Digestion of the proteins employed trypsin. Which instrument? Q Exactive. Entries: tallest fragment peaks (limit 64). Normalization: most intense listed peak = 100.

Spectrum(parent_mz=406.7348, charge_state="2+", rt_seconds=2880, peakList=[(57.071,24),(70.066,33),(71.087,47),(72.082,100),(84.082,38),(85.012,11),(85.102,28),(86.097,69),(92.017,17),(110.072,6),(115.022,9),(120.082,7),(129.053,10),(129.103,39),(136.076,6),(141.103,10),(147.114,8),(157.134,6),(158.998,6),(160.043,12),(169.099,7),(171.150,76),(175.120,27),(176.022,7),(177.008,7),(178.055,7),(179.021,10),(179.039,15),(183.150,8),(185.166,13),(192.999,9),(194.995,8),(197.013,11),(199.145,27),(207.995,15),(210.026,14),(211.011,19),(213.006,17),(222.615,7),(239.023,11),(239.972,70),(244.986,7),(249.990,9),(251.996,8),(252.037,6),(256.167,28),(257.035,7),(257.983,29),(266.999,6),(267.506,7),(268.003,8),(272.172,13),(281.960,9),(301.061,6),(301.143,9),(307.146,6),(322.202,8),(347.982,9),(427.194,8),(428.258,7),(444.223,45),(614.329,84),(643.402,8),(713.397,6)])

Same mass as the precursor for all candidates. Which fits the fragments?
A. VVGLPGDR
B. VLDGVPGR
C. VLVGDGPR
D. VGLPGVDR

Option A. The matched b and y ions number 7 for A, 3 for B, 5 for C and 2 for D.

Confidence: almost certain, 98%
Matched peaks:
y1	175.120
y4	444.223
y4(2+)	222.615
y6	614.329
y7	713.397
b2	199.145
b3	256.167
y4-17	427.194
a2	171.150
Imm-P	70.066
Imm-V	72.082
Imm-L/I	86.097